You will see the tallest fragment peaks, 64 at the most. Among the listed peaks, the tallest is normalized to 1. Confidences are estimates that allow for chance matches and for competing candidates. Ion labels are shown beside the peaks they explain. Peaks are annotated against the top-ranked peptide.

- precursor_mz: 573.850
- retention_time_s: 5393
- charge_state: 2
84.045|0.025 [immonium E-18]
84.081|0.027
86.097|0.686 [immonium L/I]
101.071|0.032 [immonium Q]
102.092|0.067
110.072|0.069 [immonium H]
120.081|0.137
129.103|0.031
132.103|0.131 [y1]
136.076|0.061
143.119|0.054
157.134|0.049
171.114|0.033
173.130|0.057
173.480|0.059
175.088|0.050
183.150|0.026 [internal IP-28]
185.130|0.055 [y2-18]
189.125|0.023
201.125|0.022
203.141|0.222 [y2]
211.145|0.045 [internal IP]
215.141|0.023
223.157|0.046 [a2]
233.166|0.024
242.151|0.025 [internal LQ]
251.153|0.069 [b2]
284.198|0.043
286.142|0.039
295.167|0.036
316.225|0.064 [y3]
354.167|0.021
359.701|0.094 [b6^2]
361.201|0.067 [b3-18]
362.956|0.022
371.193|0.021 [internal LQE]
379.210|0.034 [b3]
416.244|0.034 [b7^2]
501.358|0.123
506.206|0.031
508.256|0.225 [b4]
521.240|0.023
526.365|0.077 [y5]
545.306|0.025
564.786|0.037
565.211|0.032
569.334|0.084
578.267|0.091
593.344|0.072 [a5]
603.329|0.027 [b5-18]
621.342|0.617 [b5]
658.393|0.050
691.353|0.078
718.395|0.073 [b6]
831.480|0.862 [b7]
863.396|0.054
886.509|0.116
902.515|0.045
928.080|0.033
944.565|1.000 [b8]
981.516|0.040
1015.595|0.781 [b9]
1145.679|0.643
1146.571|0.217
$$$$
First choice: HLQEIPIIAL [0.99]
Bond coverage: 8 of 9
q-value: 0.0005
From protein: E3 ubiquitin-protein ligase HERC2 (HERC2, O95714)
Position in protein: 4337-4346
Order not shown by the fragments: H1-L2
Likely co-fragmented peptide: GLLGDIGGQM(ox)GL (2+, m/z 573.80): b2 (171.114) | y2 (189.125) | b3 (284.198) | y5 (521.240) | b6 (569.334) | y6 (578.267) | y7 (691.353) | y9 (863.396)

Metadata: Biological source: Homo sapiens. Conditions of this sample: run type: fraction series; strain: SK-N-MC expressing HLA-A*02:01; material: cells; health: Ewing sarcoma; treatment: untreated; extract: HLA class I peptides (bb7.2 immunoprecipitation); fraction: 8. Data were acquired on peptides that had not been treated with a protease. Which instrument? Orbitrap Fusion.